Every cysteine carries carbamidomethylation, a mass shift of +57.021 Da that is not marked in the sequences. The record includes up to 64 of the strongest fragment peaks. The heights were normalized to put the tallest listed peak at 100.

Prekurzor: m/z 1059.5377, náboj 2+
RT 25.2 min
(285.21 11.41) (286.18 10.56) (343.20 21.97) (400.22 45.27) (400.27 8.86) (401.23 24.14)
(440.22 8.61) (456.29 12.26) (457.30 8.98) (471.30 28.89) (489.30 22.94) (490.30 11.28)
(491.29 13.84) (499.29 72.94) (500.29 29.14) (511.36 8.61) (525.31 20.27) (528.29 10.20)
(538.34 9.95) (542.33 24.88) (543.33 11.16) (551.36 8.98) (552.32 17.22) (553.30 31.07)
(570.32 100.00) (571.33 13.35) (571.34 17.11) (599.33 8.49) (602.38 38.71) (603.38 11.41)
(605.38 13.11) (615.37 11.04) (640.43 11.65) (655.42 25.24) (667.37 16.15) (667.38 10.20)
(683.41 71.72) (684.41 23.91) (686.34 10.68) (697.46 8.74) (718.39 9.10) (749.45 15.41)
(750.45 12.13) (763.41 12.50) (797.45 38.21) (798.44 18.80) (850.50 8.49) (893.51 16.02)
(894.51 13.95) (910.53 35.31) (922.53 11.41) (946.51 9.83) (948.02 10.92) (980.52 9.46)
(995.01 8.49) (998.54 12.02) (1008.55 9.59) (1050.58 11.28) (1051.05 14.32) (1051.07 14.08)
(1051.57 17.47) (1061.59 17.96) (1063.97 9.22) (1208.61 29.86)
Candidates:
  NIGDVAINIGDDATFLWQR (confidence 0.99)
Chemical formula: C94H144N26O30; Theoretical neutral mass: 2117.0542 Da; Error: +3.2 ppm; Matched intensity: 61%; Backbone bonds with an ion: 11 of 18; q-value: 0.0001; Protein match: Metal resistance protein YCF1 (YCF1, P39109); Residues: 620-638; Order not shown by the fragments: N1-G3, G10-A13, W17-R19
Annotated peaks: y3 at 489.30, y4 at 602.38, y5 at 749.45, y6 at 850.50, y10 at 1208.61, y12^2 at 718.39, b3 at 285.21, b4 at 400.22, b5 at 499.29, b6 at 570.32, b7 at 683.41, b8 at 797.45, b9 at 910.53, b6-H2O at 552.32, b6-NH3 at 553.30, b9-NH3 at 893.51, a6 at 542.33, a7 at 655.42, a5 or y3-H2O at 471.30, prec-H2O^2 at 1050.58, b5 M+1 at 500.29, b6 M+1 at 571.33, y4 M+1 at 603.38, b7 M+1 at 684.41, b8 M+1 at 798.44

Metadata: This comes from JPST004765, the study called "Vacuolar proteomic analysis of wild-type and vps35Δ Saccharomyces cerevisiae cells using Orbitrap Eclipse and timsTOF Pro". Origin (species): Saccharomyces cerevisiae. Proteins were subjected to digestion with trypsin. Low-resolution MS/MS; allow 0.5 m/z on fragment masses.